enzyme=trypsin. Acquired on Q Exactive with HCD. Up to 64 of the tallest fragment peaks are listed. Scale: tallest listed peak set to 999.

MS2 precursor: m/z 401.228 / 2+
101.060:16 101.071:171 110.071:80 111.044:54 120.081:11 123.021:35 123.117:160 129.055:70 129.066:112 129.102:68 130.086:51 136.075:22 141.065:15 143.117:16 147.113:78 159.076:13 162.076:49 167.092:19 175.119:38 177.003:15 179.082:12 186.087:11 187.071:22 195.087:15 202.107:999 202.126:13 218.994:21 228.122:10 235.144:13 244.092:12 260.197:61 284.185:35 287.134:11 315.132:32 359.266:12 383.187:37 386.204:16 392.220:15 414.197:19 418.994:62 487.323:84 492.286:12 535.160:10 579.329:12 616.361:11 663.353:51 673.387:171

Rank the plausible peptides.
#1 GAGEGAVLK (firm)

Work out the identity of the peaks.
147.11 is y1 | 260.20 is y2 | 359.27 is y3 | 487.32 is y5 | 616.36 is y6 | 673.39 is y7 | 129.07 is b2 | 186.09 is b3 | 315.13 is b4 | 129.10 is y1-H2O | 130.09 is y1-NH3 | 101.07 is a2 | 287.13 is a4 | 392.22 is precursor-H2O(2+) | 244.09 is internal-GEG

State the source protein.
Myosin-2 heavy chain (mhcA, P08799, Dictyostelium discoideum), residues 362 to 370.

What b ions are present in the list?
b2, b3 and b4.

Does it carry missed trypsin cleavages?
Missed cleavages: none.